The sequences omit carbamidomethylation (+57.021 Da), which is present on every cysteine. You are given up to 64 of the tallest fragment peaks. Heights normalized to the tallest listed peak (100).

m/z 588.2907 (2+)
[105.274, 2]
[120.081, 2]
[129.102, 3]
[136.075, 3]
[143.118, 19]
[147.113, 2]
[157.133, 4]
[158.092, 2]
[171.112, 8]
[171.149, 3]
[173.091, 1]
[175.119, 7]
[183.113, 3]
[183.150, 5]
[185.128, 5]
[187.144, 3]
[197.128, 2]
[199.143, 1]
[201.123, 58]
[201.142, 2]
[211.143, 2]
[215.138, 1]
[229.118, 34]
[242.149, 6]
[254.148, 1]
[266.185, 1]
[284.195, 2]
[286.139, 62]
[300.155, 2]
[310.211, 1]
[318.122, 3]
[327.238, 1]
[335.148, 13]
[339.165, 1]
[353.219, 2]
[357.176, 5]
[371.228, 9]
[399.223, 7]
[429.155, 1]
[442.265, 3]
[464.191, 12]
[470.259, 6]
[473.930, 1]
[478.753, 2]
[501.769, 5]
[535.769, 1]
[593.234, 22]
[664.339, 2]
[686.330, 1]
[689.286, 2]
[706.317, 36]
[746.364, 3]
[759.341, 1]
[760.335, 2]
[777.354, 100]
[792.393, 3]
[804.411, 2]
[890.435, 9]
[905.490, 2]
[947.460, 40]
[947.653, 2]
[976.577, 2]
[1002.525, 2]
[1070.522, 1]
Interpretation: DLGIALEECR
How sure: 99%
PTMs: only the fixed ones; Calculated mass: 1174.5652 Da; Precursor mass error: +1.4 ppm; Bonds covered: 8 of 9; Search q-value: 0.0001; Protein's organism: Marchantia polymorpha; Measured neutral mass: 1174.567 Da; Order taken from the database: D1-L2
Annotated peaks: 175.119 -> y(1)+, 335.148 -> y(2)+, 464.191 -> y(3)+, 593.234 -> y(4)+, 706.317 -> y(5)+, 777.354 -> y(6)+, 890.435 -> y(7)+, 947.460 -> y(8)+, 229.118 -> b(2)+, 286.139 -> b(3)+, 399.223 -> b(4)+, 470.259 -> b(5)+, 158.092 -> y(1)-NH3+, 318.122 -> y(2)-NH3+, 689.286 -> y(5)-NH3+, 759.341 -> y(6)-H2O+, 201.123 -> a(2)+, 371.228 -> a(4)+, 442.265 -> a(5)+, 143.118 -> int(LG-CO), 157.133 -> int(IA-CO), 171.112 -> int(LG), 185.128 -> int(IA), 242.149 -> int(GIA), 284.195 -> int(LGI)

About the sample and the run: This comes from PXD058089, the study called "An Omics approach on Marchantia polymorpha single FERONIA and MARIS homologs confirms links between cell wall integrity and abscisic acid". The sample was prepared from Marchantia polymorpha. Conditions of this sample: run type: fraction series; material: thallus with rhizoids; pooled conditions: Tak-1, Tak-2, Mpfer-1, Mpmri-1; extract: strong cation exchange fractionation; fraction: SCX fraction 5. The digestion used trypsin. Measured on Q Exactive Plus (HCD).